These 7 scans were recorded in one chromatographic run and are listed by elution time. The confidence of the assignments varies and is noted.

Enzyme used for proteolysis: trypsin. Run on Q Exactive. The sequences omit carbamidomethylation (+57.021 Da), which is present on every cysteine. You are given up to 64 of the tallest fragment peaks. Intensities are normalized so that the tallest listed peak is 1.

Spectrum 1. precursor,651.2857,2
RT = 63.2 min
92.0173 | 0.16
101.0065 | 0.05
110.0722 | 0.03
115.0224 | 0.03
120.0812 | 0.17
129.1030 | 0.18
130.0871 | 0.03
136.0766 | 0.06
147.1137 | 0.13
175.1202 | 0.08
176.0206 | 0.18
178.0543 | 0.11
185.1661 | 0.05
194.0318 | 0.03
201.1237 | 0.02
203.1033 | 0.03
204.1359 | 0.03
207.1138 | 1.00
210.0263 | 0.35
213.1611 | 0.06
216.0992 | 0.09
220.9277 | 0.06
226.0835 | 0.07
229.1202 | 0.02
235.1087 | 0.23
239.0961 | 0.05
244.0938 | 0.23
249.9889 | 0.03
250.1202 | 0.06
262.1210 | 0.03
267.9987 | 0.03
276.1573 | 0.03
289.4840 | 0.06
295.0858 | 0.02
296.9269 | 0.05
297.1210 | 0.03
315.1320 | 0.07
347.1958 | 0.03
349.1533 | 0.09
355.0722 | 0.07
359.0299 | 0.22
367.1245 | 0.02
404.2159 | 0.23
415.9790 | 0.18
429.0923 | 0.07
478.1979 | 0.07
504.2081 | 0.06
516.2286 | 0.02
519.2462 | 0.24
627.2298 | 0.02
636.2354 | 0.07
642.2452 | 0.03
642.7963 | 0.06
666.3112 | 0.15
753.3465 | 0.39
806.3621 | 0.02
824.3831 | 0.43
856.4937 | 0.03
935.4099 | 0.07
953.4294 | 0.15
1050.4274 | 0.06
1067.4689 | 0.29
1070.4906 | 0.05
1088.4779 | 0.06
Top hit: SFNEASFN(+0.98)GAEK
Certainty: very high
Precursor error: -0.2 ppm | Precursor neutral mass: 1300.557 Da
Fragment annotation:
92.0173 | 0.16 = none
101.0065 | 0.05 = none
110.0722 | 0.03 = none
115.0224 | 0.03 = none
120.0812 | 0.17 = Imm-F
129.1030 | 0.18 = y1-H2O
130.0871 | 0.03 = y1-NH3
136.0766 | 0.06 = none
147.1137 | 0.13 = y1
175.1202 | 0.08 = none
176.0206 | 0.18 = none
178.0543 | 0.11 = none
185.1661 | 0.05 = none
194.0318 | 0.03 = none
201.1237 | 0.02 = none
203.1033 | 0.03 = none
204.1359 | 0.03 = none
207.1138 | 1.00 = a2
210.0263 | 0.35 = none
213.1611 | 0.06 = none
216.0992 | 0.09 = int NE-CO
220.9277 | 0.06 = none
226.0835 | 0.07 = int NE-H2O
229.1202 | 0.02 = none
235.1087 | 0.23 = b2
239.0961 | 0.05 = none
244.0938 | 0.23 = int NE
249.9889 | 0.03 = none
250.1202 | 0.06 = none
262.1210 | 0.03 = int FN
267.9987 | 0.03 = none
276.1573 | 0.03 = y2
289.4840 | 0.06 = none
295.0858 | 0.02 = none
296.9269 | 0.05 = none
297.1210 | 0.03 = int NEA-H2O
315.1320 | 0.07 = int NEA
347.1958 | 0.03 = y3
349.1533 | 0.09 = b3
355.0722 | 0.07 = none
359.0299 | 0.22 = none
367.1245 | 0.02 = none
404.2159 | 0.23 = y4
415.9790 | 0.18 = none
429.0923 | 0.07 = none
478.1979 | 0.07 = b4
504.2081 | 0.06 = none
516.2286 | 0.02 = none
519.2462 | 0.24 = y5
627.2298 | 0.02 = none
636.2354 | 0.07 = none
642.2452 | 0.03 = none
642.7963 | 0.06 = none
666.3112 | 0.15 = y6
753.3465 | 0.39 = y7
806.3621 | 0.02 = none
824.3831 | 0.43 = y8
856.4937 | 0.03 = none
935.4099 | 0.07 = y9-H2O
953.4294 | 0.15 = y9
1050.4274 | 0.06 = none
1067.4689 | 0.29 = y10
1070.4906 | 0.05 = none
1088.4779 | 0.06 = none

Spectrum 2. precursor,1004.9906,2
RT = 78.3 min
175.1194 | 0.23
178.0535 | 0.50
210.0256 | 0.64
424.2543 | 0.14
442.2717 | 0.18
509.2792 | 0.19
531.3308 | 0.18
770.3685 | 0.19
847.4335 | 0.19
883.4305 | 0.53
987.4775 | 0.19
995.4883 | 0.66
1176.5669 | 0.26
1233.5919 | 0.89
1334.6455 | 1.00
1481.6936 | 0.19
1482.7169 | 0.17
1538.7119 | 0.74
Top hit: ELGGLGFTGSNQSNDDLKR selected as M+1
Certainty: very high
Precursor neutral mass: 2007.967 Da (M+1 peak)
Fragment annotation:
175.1194 | 0.23 = y1
178.0535 | 0.50 = none
210.0256 | 0.64 = none
424.2543 | 0.14 = none
442.2717 | 0.18 = none
509.2792 | 0.19 = b6-H2O
531.3308 | 0.18 = y4
770.3685 | 0.19 = none
847.4335 | 0.19 = y7
883.4305 | 0.53 = y17 2+
987.4775 | 0.19 = none
995.4883 | 0.66 = parent-H2O 2+
1176.5669 | 0.26 = y10
1233.5919 | 0.89 = y11
1334.6455 | 1.00 = y12
1481.6936 | 0.19 = y13
1482.7169 | 0.17 = none
1538.7119 | 0.74 = y14

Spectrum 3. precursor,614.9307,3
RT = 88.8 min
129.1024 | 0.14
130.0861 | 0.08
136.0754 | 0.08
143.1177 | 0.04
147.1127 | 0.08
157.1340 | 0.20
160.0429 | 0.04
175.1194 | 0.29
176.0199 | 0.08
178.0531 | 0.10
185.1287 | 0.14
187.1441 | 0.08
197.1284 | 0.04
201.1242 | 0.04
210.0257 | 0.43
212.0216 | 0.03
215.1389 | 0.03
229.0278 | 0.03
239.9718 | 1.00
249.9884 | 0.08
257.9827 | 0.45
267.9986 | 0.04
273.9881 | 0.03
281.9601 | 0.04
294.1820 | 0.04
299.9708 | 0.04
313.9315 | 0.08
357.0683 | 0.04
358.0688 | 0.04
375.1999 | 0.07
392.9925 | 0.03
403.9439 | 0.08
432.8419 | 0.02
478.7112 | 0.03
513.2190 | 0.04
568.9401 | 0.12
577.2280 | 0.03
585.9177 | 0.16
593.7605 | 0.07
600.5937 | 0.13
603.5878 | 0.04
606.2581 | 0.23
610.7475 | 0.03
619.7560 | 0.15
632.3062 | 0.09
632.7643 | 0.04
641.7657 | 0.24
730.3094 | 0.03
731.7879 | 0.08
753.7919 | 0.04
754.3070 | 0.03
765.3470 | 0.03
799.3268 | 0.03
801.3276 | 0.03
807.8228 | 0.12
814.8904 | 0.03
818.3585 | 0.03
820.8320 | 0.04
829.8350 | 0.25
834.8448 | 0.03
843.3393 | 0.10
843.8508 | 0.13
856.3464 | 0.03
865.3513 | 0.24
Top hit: LAGGFDPVTEADQEAER plus a calcium ion in place of two protons (+37.947 Da), site not determined
Certainty: high
Precursor neutral mass: 1841.770 Da
Fragment annotation:
129.1024 | 0.14 = none
130.0861 | 0.08 = none
136.0754 | 0.08 = none
143.1177 | 0.04 = none
147.1127 | 0.08 = none
157.1340 | 0.20 = a2
160.0429 | 0.04 = none
175.1194 | 0.29 = y1
176.0199 | 0.08 = none
178.0531 | 0.10 = none
185.1287 | 0.14 = b2
187.1441 | 0.08 = none
197.1284 | 0.04 = none
201.1242 | 0.04 = none
210.0257 | 0.43 = none
212.0216 | 0.03 = none
215.1389 | 0.03 = none
229.0278 | 0.03 = none
239.9718 | 1.00 = none
249.9884 | 0.08 = none
257.9827 | 0.45 = none
267.9986 | 0.04 = none
273.9881 | 0.03 = none
281.9601 | 0.04 = none
294.1820 | 0.04 = none
299.9708 | 0.04 = none
313.9315 | 0.08 = none
357.0683 | 0.04 = none
358.0688 | 0.04 = none
375.1999 | 0.07 = y3
392.9925 | 0.03 = none
403.9439 | 0.08 = none
432.8419 | 0.02 = none
478.7112 | 0.03 = none
513.2190 | 0.04 = none
568.9401 | 0.12 = none
577.2280 | 0.03 = none
585.9177 | 0.16 = none
593.7605 | 0.07 = none
600.5937 | 0.13 = none
603.5878 | 0.04 = none
606.2581 | 0.23 = none
610.7475 | 0.03 = none
619.7560 | 0.15 = none
632.3062 | 0.09 = y5
632.7643 | 0.04 = y11-H2O 2+
641.7657 | 0.24 = y11 2+
730.3094 | 0.03 = y6-NH3
731.7879 | 0.08 = none
753.7919 | 0.04 = none
754.3070 | 0.03 = none
765.3470 | 0.03 = none
799.3268 | 0.03 = none
801.3276 | 0.03 = y14 2+
807.8228 | 0.12 = none
814.8904 | 0.03 = none
818.3585 | 0.03 = y7
820.8320 | 0.04 = y15-H2O 2+
829.8350 | 0.25 = y15 2+
834.8448 | 0.03 = none
843.3393 | 0.10 = none
843.8508 | 0.13 = none
856.3464 | 0.03 = y16-H2O 2+
865.3513 | 0.24 = y16 2+

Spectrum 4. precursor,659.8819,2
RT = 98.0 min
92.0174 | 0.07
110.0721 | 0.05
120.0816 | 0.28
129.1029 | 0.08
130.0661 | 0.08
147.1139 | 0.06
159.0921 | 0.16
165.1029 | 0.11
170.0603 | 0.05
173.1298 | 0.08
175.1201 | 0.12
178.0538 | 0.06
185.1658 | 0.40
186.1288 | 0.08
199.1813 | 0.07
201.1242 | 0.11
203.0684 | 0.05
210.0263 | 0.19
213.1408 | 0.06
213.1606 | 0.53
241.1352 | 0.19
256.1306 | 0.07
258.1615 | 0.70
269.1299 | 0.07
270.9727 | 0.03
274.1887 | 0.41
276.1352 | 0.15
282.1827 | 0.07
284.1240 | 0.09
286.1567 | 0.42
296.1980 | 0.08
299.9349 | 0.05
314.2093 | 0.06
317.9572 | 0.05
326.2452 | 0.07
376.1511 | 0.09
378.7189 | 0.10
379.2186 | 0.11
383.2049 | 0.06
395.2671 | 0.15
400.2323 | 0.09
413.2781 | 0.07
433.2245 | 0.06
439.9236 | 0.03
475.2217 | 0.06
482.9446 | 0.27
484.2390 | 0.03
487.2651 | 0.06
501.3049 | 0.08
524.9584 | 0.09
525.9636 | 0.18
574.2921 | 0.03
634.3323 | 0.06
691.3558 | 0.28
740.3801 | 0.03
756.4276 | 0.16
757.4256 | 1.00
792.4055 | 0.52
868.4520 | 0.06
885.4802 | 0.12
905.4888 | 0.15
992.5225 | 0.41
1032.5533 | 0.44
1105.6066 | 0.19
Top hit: VLLSITGFSPQR selected as M+1
Certainty: very high
Precursor neutral mass: 1317.749 Da (M+1 peak)
Fragment annotation:
92.0174 | 0.07 = none
110.0721 | 0.05 = none
120.0816 | 0.28 = Imm-F
129.1029 | 0.08 = none
130.0661 | 0.08 = none
147.1139 | 0.06 = none
159.0921 | 0.16 = none
165.1029 | 0.11 = none
170.0603 | 0.05 = none
173.1298 | 0.08 = none
175.1201 | 0.12 = y1
178.0538 | 0.06 = none
185.1658 | 0.40 = a2
186.1288 | 0.08 = none
199.1813 | 0.07 = none
201.1242 | 0.11 = none
203.0684 | 0.05 = none
210.0263 | 0.19 = none
213.1408 | 0.06 = none
213.1606 | 0.53 = b2
241.1352 | 0.19 = none
256.1306 | 0.07 = none
258.1615 | 0.70 = none
269.1299 | 0.07 = none
270.9727 | 0.03 = none
274.1887 | 0.41 = none
276.1352 | 0.15 = none
282.1827 | 0.07 = none
284.1240 | 0.09 = none
286.1567 | 0.42 = none
296.1980 | 0.08 = int LLS-H2O
299.9349 | 0.05 = none
314.2093 | 0.06 = int LLS
317.9572 | 0.05 = none
326.2452 | 0.07 = b3
376.1511 | 0.09 = none
378.7189 | 0.10 = none
379.2186 | 0.11 = none
383.2049 | 0.06 = y3-NH3
395.2671 | 0.15 = b4-H2O
400.2323 | 0.09 = y3
413.2781 | 0.07 = b4
433.2245 | 0.06 = none
439.9236 | 0.03 = none
475.2217 | 0.06 = none
482.9446 | 0.27 = none
484.2390 | 0.03 = none
487.2651 | 0.06 = y4
501.3049 | 0.08 = none
524.9584 | 0.09 = none
525.9636 | 0.18 = none
574.2921 | 0.03 = none
634.3323 | 0.06 = y5
691.3558 | 0.28 = y6
740.3801 | 0.03 = none
756.4276 | 0.16 = none
757.4256 | 1.00 = none
792.4055 | 0.52 = y7
868.4520 | 0.06 = none
885.4802 | 0.12 = none
905.4888 | 0.15 = y8
992.5225 | 0.41 = y9
1032.5533 | 0.44 = none
1105.6066 | 0.19 = y10

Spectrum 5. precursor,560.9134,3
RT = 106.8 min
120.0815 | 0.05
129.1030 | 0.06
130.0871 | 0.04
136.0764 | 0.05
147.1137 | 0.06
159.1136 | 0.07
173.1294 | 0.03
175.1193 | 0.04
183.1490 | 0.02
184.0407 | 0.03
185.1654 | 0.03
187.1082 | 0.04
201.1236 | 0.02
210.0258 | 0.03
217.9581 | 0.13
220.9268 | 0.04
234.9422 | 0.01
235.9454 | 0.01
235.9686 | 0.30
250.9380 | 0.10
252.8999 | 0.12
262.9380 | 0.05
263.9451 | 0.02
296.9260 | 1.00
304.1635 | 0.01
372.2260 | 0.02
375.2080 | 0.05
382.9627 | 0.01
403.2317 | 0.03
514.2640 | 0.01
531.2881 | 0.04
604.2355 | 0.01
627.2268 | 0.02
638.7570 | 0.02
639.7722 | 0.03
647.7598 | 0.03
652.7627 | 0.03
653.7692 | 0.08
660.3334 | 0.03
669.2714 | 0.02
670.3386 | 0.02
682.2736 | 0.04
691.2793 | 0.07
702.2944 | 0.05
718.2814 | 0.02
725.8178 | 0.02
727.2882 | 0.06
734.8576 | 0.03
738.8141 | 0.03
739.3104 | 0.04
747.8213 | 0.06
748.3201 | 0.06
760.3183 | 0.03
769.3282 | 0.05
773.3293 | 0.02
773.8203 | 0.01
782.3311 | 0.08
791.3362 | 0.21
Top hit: VSLSGFTGAFDGEPMK with a calcium ion in place of two protons (+37.947 Da); the site is not settled
Certainty: low
Precursor neutral mass: 1679.718 Da
Fragment annotation:
120.0815 | 0.05 = Imm-F
129.1030 | 0.06 = y1-H2O
130.0871 | 0.04 = y1-NH3
136.0764 | 0.05 = none
147.1137 | 0.06 = y1
159.1136 | 0.07 = a2
173.1294 | 0.03 = none
175.1193 | 0.04 = none
183.1490 | 0.02 = none
184.0407 | 0.03 = none
185.1654 | 0.03 = none
187.1082 | 0.04 = b2
201.1236 | 0.02 = none
210.0258 | 0.03 = none
217.9581 | 0.13 = none
220.9268 | 0.04 = none
234.9422 | 0.01 = none
235.9454 | 0.01 = none
235.9686 | 0.30 = none
250.9380 | 0.10 = none
252.8999 | 0.12 = none
262.9380 | 0.05 = none
263.9451 | 0.02 = none
296.9260 | 1.00 = none
304.1635 | 0.01 = none
372.2260 | 0.02 = none
375.2080 | 0.05 = y3
382.9627 | 0.01 = none
403.2317 | 0.03 = none
514.2640 | 0.01 = none
531.2881 | 0.04 = none
604.2355 | 0.01 = none
627.2268 | 0.02 = none
638.7570 | 0.02 = y12-H2O 2+
639.7722 | 0.03 = none
647.7598 | 0.03 = y12 2+
652.7627 | 0.03 = none
653.7692 | 0.08 = none
660.3334 | 0.03 = none
669.2714 | 0.02 = none
670.3386 | 0.02 = none
682.2736 | 0.04 = y13-H2O 2+
691.2793 | 0.07 = y13 2+
702.2944 | 0.05 = none
718.2814 | 0.02 = none
725.8178 | 0.02 = none
727.2882 | 0.06 = none
734.8576 | 0.03 = none
738.8141 | 0.03 = y14-H2O 2+
739.3104 | 0.04 = y14-NH3 2+
747.8213 | 0.06 = y14 2+
748.3201 | 0.06 = y14 2+ iso1
760.3183 | 0.03 = none
769.3282 | 0.05 = none
773.3293 | 0.02 = none
773.8203 | 0.01 = none
782.3311 | 0.08 = y15-H2O 2+
791.3362 | 0.21 = y15 2+

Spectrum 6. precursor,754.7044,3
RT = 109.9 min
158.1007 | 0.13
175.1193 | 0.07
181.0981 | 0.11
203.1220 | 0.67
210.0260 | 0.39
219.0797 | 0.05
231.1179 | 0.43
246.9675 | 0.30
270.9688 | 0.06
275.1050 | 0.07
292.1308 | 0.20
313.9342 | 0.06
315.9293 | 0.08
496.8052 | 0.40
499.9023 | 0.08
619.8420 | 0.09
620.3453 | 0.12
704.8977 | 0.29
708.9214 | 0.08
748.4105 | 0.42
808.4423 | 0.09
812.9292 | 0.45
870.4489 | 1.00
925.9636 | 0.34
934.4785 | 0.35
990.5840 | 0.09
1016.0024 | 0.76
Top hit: MVYQDESGLMDLSPPRLPGR selected as M+1
Certainty: high
Precursor neutral mass: 2261.091 Da (M+1 peak)
Fragment annotation:
158.1007 | 0.13 = none
175.1193 | 0.07 = y1
181.0981 | 0.11 = none
203.1220 | 0.67 = a2
210.0260 | 0.39 = none
219.0797 | 0.05 = none
231.1179 | 0.43 = b2
246.9675 | 0.30 = none
270.9688 | 0.06 = none
275.1050 | 0.07 = none
292.1308 | 0.20 = int YQ
313.9342 | 0.06 = none
315.9293 | 0.08 = none
496.8052 | 0.40 = y9 2+
499.9023 | 0.08 = none
619.8420 | 0.09 = y11 2+
620.3453 | 0.12 = y11 2+ iso1
704.8977 | 0.29 = y13 2+
708.9214 | 0.08 = none
748.4105 | 0.42 = y14 2+
808.4423 | 0.09 = none
812.9292 | 0.45 = y15 2+
870.4489 | 1.00 = y16 2+
925.9636 | 0.34 = y17-NH3 2+
934.4785 | 0.35 = y17 2+
990.5840 | 0.09 = none
1016.0024 | 0.76 = y18 2+

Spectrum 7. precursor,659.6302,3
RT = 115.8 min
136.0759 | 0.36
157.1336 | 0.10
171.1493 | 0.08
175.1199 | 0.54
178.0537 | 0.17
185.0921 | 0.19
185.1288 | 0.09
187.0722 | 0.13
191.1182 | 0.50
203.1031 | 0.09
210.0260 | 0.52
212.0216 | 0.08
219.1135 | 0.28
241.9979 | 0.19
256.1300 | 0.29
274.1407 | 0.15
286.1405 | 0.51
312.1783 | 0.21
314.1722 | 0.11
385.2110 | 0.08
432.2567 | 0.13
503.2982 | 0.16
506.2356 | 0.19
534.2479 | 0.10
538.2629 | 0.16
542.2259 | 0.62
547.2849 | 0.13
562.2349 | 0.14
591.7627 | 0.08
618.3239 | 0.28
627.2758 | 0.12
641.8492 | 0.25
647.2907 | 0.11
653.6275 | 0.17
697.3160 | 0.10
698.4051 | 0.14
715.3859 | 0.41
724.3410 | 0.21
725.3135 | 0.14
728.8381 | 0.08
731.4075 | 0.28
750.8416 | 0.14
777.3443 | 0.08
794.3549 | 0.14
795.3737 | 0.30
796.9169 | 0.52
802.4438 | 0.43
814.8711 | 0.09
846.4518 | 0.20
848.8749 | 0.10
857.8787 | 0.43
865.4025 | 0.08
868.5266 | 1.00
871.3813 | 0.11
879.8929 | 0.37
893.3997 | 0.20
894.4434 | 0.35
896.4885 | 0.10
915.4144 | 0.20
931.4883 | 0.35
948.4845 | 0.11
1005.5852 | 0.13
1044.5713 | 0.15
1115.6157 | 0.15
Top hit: FASGNPITAADVAWSFER + a calcium ion in place of two protons (+37.947 Da) (site open)
Certainty: low
Precursor neutral mass: 1975.869 Da
Fragment annotation:
136.0759 | 0.36 = none
157.1336 | 0.10 = none
171.1493 | 0.08 = none
175.1199 | 0.54 = y1
178.0537 | 0.17 = none
185.0921 | 0.19 = none
185.1288 | 0.09 = none
187.0722 | 0.13 = none
191.1182 | 0.50 = a2
203.1031 | 0.09 = none
210.0260 | 0.52 = none
212.0216 | 0.08 = none
219.1135 | 0.28 = b2
241.9979 | 0.19 = none
256.1300 | 0.29 = none
274.1407 | 0.15 = none
286.1405 | 0.51 = none
312.1783 | 0.21 = none
314.1722 | 0.11 = none
385.2110 | 0.08 = none
432.2567 | 0.13 = none
503.2982 | 0.16 = none
506.2356 | 0.19 = none
534.2479 | 0.10 = none
538.2629 | 0.16 = y4
542.2259 | 0.62 = none
547.2849 | 0.13 = none
562.2349 | 0.14 = none
591.7627 | 0.08 = none
618.3239 | 0.28 = none
627.2758 | 0.12 = none
641.8492 | 0.25 = none
647.2907 | 0.11 = none
653.6275 | 0.17 = parent-H2O 3+
697.3160 | 0.10 = none
698.4051 | 0.14 = none
715.3859 | 0.41 = none
724.3410 | 0.21 = y5
725.3135 | 0.14 = none
728.8381 | 0.08 = none
731.4075 | 0.28 = none
750.8416 | 0.14 = y13 2+
777.3443 | 0.08 = none
794.3549 | 0.14 = none
795.3737 | 0.30 = y6
796.9169 | 0.52 = none
802.4438 | 0.43 = none
814.8711 | 0.09 = none
846.4518 | 0.20 = none
848.8749 | 0.10 = none
857.8787 | 0.43 = none
865.4025 | 0.08 = none
868.5266 | 1.00 = none
871.3813 | 0.11 = y16-NH3 2+
879.8929 | 0.37 = y16 2+
893.3997 | 0.20 = none
894.4434 | 0.35 = y7
896.4885 | 0.10 = none
915.4144 | 0.20 = y17 2+
931.4883 | 0.35 = none
948.4845 | 0.11 = none
1005.5852 | 0.13 = none
1044.5713 | 0.15 = none
1115.6157 | 0.15 = none